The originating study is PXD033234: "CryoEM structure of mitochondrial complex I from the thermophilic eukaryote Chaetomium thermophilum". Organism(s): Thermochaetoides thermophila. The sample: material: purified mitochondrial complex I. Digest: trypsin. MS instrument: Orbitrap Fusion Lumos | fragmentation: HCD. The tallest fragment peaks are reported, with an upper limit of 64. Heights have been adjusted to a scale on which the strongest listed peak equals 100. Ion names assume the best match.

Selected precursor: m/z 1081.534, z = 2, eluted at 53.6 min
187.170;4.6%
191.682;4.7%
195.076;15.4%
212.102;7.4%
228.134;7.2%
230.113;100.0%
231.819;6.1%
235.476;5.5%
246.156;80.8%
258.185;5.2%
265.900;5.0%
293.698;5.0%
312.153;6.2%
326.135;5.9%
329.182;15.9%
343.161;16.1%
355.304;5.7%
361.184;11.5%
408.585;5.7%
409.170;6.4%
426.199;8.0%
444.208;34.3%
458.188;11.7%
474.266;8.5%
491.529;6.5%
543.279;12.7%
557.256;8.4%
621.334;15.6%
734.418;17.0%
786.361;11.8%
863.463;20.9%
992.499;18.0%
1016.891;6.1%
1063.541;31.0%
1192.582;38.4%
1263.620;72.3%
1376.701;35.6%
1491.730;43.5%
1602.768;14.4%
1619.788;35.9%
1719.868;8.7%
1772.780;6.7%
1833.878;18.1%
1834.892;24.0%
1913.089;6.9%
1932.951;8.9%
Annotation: y2 = 246.156; y3 = 361.184; y4 = 474.266; y5 = 621.334; y6 = 734.418; y7 = 863.463; y8 = 992.499; y9 = 1063.541; y10 = 1192.582; y11 = 1263.620; y12 = 1376.701; y13 = 1491.730; y14 = 1619.788; y16 = 1833.878; y17 = 1932.951; b2 = 230.113; b3 = 329.182; b4 = 444.208; b5 = 543.279; b7 = 786.361; y14-NH3 = 1602.768; b2-H2O = 212.102; b3-NH3 = 312.153; b4-H2O = 426.199; internal QV = 228.134; internal QVD = 343.161; internal DVQD = 458.188; y16 M+1 = 1834.892
Peptide candidates:
1) TQVDVQDIAEAEELFLDAR 99%
PTMs: none; Elemental formula: C93H148N24O35; Monoisotopic mass: 2161.0539 Da; Explained intensity: 86%; Backbone bonds with an ion: 16 of 18; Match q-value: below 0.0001; Organism: Chaetomium thermophilum; Residues whose order the peaks leave open: T1-Q2, A18-R19